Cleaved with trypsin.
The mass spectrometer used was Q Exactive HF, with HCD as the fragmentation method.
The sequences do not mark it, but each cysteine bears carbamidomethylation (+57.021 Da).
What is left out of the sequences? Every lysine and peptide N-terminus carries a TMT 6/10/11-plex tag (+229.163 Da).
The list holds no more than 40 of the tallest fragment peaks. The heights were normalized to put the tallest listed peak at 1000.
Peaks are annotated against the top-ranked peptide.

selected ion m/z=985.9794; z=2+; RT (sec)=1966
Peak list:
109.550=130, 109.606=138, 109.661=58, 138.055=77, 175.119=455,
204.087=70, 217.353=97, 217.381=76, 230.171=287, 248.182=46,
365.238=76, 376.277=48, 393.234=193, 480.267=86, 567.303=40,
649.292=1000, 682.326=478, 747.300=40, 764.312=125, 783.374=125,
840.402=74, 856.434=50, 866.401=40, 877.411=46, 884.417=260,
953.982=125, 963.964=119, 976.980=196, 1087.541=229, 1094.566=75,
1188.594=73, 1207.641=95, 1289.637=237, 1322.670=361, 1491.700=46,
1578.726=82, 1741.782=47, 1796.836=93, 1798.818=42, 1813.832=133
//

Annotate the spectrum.
175.12 (y1+) | 230.17 (cleaved tag) | 365.24 (a1+) | 393.23 (b1+) | 480.27 (b2+) | 567.30 (b3+) | 649.29 (y6+) | 682.33 (b4+) | 747.30 (y7-NH3+) | 764.31 (y7+) | 783.37 (b5+) | 877.41 (y8+) | 884.42 (b6+) | 976.98 (precursor-H2O++) | 1087.54 (y10+) | 1094.57 (b8+) | 1188.59 (y11+) | 1207.64 (b9+) | 1289.64 (y12+) | 1322.67 (b10+) | 1491.70 (y14+) | 1578.73 (y15+) | 1796.84 (b15+)

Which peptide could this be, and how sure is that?
1. YSSDTTPLLN[Deamidated]GSSQDR | 99%

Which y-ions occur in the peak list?
y1, y6, y7, y8, y10, y11, y12, y14 and y15.

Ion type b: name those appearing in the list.
b1, b2, b3, b4, b5, b6, b8, b9, b10 and b15.